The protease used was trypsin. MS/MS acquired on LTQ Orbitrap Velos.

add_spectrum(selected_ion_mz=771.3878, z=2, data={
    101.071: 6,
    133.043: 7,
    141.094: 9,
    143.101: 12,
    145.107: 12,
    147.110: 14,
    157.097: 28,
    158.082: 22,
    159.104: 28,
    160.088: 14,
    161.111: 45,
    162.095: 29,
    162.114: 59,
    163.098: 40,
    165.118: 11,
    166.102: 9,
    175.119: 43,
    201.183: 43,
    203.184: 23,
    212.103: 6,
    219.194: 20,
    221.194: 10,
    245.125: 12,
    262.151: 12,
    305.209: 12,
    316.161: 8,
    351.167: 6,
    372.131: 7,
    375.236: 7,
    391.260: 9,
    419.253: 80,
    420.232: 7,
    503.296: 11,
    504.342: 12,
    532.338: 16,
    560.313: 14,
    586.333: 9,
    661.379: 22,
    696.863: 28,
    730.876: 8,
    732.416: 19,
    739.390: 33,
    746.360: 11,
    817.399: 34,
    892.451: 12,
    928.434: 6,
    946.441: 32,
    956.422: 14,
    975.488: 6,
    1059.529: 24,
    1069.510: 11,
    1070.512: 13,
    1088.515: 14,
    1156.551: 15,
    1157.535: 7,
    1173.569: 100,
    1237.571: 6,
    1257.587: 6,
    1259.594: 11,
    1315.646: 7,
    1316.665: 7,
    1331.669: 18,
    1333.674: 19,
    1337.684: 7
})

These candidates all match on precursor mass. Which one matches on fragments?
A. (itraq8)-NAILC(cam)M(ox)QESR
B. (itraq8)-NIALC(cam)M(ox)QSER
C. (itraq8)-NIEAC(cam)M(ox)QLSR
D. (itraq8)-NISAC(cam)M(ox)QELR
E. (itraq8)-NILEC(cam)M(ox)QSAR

(itraq8)-NIEAC(cam)M(ox)QLSR, labeled C. The b and y ions that match come to 3 for A, 3 for B, 9 for C, 3 for D and 3 for E.

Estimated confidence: near certain
Annotation:
  101.07 imm. Q
  133.04 imm. C(cam)
  175.12 y1
  245.13 y2-NH3
  262.15 y2
  375.24 y3
  391.26 a1
  419.25 b1
  503.30 y4
  504.34 a2
  532.34 b2
  586.33 y5-CH4SO
  661.38 b3
  732.42 b4
  739.39 p-CH4SO 2+
  746.36 y6-CH4SO
  817.40 y7-CH4SO
  892.45 b5
  946.44 y8-CH4SO
  975.49 b6-CH4SO
  1059.53 y9-CH4SO